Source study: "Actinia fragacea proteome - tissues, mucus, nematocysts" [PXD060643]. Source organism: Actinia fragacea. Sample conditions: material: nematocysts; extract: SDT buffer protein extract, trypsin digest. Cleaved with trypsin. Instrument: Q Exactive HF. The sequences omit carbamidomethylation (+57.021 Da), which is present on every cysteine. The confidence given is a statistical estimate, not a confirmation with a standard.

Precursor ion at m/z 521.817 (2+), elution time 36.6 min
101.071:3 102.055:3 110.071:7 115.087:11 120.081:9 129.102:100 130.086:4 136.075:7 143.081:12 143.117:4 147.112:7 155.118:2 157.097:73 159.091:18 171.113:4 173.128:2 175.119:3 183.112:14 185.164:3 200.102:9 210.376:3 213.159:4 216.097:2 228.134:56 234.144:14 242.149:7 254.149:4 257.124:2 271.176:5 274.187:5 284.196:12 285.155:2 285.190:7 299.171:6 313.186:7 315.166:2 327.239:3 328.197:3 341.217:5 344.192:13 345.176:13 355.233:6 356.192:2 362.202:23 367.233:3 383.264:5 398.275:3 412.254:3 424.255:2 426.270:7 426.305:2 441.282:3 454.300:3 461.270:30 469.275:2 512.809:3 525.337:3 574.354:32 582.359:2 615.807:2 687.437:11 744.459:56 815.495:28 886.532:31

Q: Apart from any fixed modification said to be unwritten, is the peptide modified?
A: No modifications to list.

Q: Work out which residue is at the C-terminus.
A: It is lysine (K).

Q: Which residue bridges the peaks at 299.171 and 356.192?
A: The step is 57.021; glycine (G) has residue mass 57.021 and matches it.

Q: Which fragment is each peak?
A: 147.112 [y1 +K], 234.144 [y2 +S], 362.202 [y3 +Q], 461.270 [y4 +V], 574.354 [y5 +L], 687.437 [y6 +L], 744.459 [y7 +G], 815.495 [y8 +A], 886.532 [y9 +A], 157.097 [b2 +GV], 228.134 [b3 +A], 299.171 [b4 +A], 356.192 [b5 +G], 469.275 [b6 +L], 582.359 [b7 +L], 130.086 [y1-NH3], 344.192 [y3-H2O], 345.176 [y3-NH3], 129.102 [a2], 271.176 [a4], 328.197 [a5], 441.282 [a6], 512.809 [prec-H2O++], 115.087 [AA-CO internal], 143.081 [AA internal], 143.117 [VA-CO internal], 171.113 [VA internal], 185.164 [LV-CO internal], 200.102 [AAG internal], 213.159 [LV internal], 216.097 [QS internal], 242.149 [VAA internal], 284.196 [GLL internal], 313.186 [AAGL internal], 315.166 [VQS internal], 341.217 [LVQ internal], 355.233 [AGLL internal], 383.264 [GLLV internal], 454.300 [LLVQ internal], 101.071 [Q immonium]

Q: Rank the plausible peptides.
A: GVAAGLLVQSK - very high

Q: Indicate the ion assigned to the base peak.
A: The identity of the m/z 129.102 peak is a2: the first 2 residues (GV), charge 1+, minus CO.

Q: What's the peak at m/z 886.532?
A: The m/z 886.532 peak is y9, meaning the last 9 residues (AAGLLVQSK), charge 1+.

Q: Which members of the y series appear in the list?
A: y1, y2, y3, y4, y5, y6, y7, y8 and y9.

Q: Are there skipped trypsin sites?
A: No site was missed.